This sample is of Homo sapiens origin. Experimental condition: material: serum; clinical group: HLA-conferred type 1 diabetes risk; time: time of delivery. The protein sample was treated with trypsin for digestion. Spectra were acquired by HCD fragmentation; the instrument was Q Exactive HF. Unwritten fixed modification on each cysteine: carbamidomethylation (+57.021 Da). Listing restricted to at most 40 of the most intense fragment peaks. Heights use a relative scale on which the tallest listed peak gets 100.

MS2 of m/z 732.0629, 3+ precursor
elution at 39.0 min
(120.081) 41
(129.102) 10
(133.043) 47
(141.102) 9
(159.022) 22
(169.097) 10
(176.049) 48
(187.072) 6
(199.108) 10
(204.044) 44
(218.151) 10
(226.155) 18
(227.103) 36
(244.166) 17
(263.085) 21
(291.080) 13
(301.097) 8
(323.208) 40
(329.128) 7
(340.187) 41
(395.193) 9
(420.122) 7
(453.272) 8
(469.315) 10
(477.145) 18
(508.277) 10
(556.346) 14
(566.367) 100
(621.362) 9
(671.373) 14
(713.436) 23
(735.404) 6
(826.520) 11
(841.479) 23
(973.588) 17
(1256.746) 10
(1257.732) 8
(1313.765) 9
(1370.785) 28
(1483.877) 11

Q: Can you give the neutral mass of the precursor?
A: Applying (m/z − 1.00728) × 3 yields 2193.167 Da.

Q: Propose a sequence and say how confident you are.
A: (carb)-CPAPELLGGPSVFLFPPKPK 0.85; alternatively none of these 0.15

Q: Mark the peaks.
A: 566.367 [y5], 176.049 [a1], 133.043 [Imm-C(cam)], 204.044 [b1], 340.187 [internal PEL], 120.081 [Imm-F], 323.208 [internal PPK], 227.103 [internal PE], 1370.785 [y13], 713.436 [y6], 226.155 [y2-H2O], 244.166 [y2], 973.588 [y8], 1483.877 [y14], 826.520 [y7], 129.102 [y1-H2O], 199.108 [internal PE-CO], 508.277 [internal PAPEL], 169.097 [internal PA], 469.315 [y4], 1256.746 [y11], 395.193 [internal PAPE], 621.362 [internal PAPELL], 1313.765 [y12], 141.102 [internal PA-CO], 301.097 [b2], 453.272 [internal PELL]